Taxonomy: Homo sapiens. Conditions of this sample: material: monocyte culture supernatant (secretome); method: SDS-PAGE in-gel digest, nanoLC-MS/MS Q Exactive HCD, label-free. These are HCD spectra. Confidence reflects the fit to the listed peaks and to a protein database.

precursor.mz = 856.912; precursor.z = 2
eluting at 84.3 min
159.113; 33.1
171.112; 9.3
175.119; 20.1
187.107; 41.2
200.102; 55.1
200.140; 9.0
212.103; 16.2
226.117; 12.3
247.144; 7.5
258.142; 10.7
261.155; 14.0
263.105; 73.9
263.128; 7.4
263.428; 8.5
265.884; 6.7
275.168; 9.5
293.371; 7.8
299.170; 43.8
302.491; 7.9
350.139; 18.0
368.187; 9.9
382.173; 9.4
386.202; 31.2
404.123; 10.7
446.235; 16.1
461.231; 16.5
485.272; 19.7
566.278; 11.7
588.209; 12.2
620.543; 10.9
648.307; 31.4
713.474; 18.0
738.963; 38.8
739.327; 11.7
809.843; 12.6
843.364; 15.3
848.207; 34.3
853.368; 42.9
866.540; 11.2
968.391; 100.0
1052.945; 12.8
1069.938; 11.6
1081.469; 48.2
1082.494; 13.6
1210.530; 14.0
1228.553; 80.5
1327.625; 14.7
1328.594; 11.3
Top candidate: SVAQVFLN(deam)NYDAENK - 95%
Molecular formula: C75H113N19O27
Bonds covered: 10 of 14
Source protein: Myeloblastin (PRTN3, P24158)
Location: 101-115
Marked peaks: a2 at 159.11, int VA at 171.11, b2 at 187.11, int AQ at 200.10, int VF at 247.14, b3 at 258.14, y2 at 261.16, int VAQ at 299.17, b4-H2O at 368.19, b4 at 386.20, int AQVF at 446.24, y4 at 461.23, b5 at 485.27, y6 at 739.33, y7 at 853.37, y8 at 968.39, y9 at 1081.47, y10-H2O at 1210.53, y10 at 1228.55, y11 at 1327.63